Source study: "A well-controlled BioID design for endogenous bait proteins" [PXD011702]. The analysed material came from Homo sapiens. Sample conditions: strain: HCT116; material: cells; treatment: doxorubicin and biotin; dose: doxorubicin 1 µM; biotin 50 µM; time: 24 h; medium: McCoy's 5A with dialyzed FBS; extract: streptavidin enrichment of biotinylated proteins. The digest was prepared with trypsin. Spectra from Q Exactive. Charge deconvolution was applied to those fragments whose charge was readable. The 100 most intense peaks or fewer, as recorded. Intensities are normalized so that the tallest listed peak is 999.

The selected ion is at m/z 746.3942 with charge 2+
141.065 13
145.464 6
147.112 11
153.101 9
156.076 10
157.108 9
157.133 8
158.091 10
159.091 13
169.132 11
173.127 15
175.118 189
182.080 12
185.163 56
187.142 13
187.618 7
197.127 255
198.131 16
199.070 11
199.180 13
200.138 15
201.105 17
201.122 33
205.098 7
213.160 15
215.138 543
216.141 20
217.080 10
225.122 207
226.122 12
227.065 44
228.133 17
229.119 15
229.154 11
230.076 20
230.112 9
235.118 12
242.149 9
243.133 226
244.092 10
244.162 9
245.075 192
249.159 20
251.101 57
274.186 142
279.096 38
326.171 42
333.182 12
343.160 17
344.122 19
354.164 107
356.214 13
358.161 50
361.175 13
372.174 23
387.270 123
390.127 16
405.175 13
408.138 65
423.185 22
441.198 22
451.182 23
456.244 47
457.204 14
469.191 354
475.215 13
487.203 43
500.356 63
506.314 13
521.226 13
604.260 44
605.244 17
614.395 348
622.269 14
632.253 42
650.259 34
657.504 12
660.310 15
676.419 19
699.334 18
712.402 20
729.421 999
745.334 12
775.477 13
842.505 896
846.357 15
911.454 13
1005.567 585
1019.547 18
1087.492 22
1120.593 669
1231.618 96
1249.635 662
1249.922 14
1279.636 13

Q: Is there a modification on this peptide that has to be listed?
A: No modification to report.

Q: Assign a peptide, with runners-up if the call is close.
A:
1) ELEDYIDNLLVR, probability 90%

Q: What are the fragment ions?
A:
175.12,y1
274.19,y2
387.27,y3
500.36,y4
614.40,y5
729.42,y6
842.51,y7
1005.57,y8
1120.59,y9
1249.64,y10
243.13,b2
372.17,b3
487.20,b4
650.26,b5
157.11,y1-H2O
158.09,y1-NH3
1231.62,y10-H2O
225.12,b2-H2O
354.16,b3-H2O
469.19,b4-H2O
632.25,b5-H2O
1087.49,b9-H2O
215.14,a2
622.27,a5
185.16,internal LV-CO
200.14,internal NL-CO
201.12,internal ID-CO
213.16,internal LV
217.08,internal ED-CO
227.07,internal ED-H2O
228.13,internal NL
229.12,internal ID
230.08,internal DN
245.08,internal ED
251.10,internal DY-CO
279.10,internal DY
343.16,internal IDN
358.16,internal LED
390.13,internal EDY-H2O
408.14,internal EDY
456.24,internal IDNL
216.14,a2 isotope